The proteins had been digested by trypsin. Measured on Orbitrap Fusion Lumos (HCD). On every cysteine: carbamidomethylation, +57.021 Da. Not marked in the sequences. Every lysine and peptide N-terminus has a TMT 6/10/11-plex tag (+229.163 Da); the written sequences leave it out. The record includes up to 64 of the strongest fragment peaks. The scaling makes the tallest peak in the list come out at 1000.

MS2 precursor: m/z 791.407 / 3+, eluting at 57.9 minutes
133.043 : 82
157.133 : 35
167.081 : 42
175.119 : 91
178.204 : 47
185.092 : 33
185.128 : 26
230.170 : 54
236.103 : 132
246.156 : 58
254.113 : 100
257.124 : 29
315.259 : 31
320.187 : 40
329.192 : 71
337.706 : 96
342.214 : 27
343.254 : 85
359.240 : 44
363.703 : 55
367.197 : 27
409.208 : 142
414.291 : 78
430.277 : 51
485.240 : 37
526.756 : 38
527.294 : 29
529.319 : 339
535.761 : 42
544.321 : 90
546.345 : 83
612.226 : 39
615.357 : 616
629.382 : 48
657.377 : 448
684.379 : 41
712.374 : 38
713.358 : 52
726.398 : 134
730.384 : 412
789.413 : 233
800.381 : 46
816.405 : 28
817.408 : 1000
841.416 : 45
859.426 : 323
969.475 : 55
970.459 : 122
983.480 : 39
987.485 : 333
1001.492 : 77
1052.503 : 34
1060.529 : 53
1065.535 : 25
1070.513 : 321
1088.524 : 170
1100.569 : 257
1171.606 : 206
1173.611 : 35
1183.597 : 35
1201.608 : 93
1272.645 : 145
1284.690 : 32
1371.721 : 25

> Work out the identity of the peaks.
{"133.043": "Imm-C(cam)", "157.133": "internal-LA-CO", "167.081": "internal-PS-H2O", "175.119": "y1", "185.092": "internal-PS", "185.128": "internal-LA", "230.170": "whole tag", "246.156": "y2", "257.124": "internal-ANA", "315.259": "a1", "342.214": "y3-NH3", "343.254": "b1", "359.240": "y3", "414.291": "b2", "430.277": "y4", "485.240": "y9-H2O(2+)", "527.294": "y5-NH3", "529.319": "b3", "544.321": "y5", "615.357": "y6", "629.382": "a4", "657.377": "b4", "713.358": "y7-NH3", "730.384": "y7", "789.413": "a5", "800.381": "b5-NH3", "817.408": "b5", "841.416": "y8-H2O", "859.426": "y8", "969.475": "y9-H2O", "970.459": "y9-NH3", "983.480": "b7-H2O", "987.485": "y9", "1001.492": "b7", "1060.529": "a8", "1070.513": "b8-H2O", "1088.524": "b8", "1100.569": "y10", "1171.606": "y11", "1173.611": "a9", "1183.597": "b9-H2O", "1201.608": "b9", "1272.645": "b10", "1284.690": "y12", "1371.721": "y13"}

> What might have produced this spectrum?
IADQCPSSLAIQEN(deam)ANALAR 99%